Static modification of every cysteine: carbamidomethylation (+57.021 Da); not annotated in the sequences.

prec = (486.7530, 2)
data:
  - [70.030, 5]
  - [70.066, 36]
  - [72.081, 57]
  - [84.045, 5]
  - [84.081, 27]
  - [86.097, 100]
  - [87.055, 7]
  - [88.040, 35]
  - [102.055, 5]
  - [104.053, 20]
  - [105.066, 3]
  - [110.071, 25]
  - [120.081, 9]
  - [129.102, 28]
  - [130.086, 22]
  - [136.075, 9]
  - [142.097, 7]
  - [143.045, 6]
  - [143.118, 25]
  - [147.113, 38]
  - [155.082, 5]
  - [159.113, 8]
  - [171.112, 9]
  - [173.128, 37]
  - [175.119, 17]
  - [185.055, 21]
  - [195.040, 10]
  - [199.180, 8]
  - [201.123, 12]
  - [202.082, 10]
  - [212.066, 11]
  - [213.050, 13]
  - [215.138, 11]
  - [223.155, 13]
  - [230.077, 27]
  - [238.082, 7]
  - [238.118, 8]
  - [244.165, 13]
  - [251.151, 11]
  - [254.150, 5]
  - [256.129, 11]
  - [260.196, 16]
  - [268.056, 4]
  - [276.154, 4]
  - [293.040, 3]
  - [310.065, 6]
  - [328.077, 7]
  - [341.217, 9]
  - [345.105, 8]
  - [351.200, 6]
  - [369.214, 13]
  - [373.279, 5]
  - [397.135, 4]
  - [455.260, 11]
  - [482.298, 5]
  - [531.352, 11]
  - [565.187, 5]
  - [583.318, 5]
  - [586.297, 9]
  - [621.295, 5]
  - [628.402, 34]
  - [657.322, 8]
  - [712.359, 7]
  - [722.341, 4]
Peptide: DNDPGTIIK
Posterior probability: 0.99
Could also be: n/a
Modifications: none; Chemical formula: C41H69N11O16; Precursor mass error: -1.0 ppm; Backbone bonds with an ion: 6 of 8
Ion assignments: 147.113 is y1; 260.196 is y2; 373.279 is y3; 531.352 is y5; 628.402 is y6; 230.077 is b2; 345.105 is b3; 129.102 is y1-H2O; 130.086 is y1-NH3; 212.066 is b2-H2O; 213.050 is b2-NH3; 328.077 is b3-NH3; 88.040 is a1; 202.082 is a2; 155.082 is internal PG; 215.138 is internal TI; 238.118 is internal PGT-H2O; 256.129 is internal PGT; 369.214 is internal PGTI; 482.298 is internal PGTII; 70.066 is P immonium; 84.081 is K-NH3 immonium; 86.097 is L/I immonium; 87.055 is N immonium

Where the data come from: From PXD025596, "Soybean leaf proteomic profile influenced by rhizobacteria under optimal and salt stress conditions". The sample is from Glycine max. Sample conditions: material: leaf; setting: growth chamber, vermiculite; time: 28 days after planting. The enzyme used for digestion was trypsin. Analysis was carried out on Q Exactive HF.